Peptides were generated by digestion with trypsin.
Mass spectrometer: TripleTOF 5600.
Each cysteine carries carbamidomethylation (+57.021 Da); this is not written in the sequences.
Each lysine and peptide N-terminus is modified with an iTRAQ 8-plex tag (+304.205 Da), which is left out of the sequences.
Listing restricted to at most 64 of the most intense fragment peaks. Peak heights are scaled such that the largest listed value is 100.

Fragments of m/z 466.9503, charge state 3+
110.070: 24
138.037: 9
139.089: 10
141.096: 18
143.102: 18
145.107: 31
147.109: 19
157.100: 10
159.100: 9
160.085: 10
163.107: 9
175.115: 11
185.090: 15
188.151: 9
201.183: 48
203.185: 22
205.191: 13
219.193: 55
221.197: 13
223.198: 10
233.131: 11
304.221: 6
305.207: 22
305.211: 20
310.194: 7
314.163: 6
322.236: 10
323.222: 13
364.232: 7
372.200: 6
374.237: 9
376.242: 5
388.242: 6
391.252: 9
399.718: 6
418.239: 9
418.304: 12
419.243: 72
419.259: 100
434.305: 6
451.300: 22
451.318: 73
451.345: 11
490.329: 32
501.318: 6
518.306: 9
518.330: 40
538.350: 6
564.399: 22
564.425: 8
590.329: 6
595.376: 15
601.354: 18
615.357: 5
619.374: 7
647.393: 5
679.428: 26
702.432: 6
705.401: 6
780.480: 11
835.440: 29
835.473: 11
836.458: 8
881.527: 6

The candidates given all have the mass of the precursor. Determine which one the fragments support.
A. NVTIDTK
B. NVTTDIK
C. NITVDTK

Answer: B (NVTTDIK).

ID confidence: firm, 99%
Peak identities:
m/z 305.211: whole tag
m/z 419.259: b1
m/z 451.318: y1
m/z 490.329: a2
m/z 518.330: b2
m/z 564.399: y2
m/z 601.354: b3-H2O
m/z 619.374: b3
m/z 679.428: y3
m/z 780.480: y4
m/z 835.440: b5
m/z 881.527: y5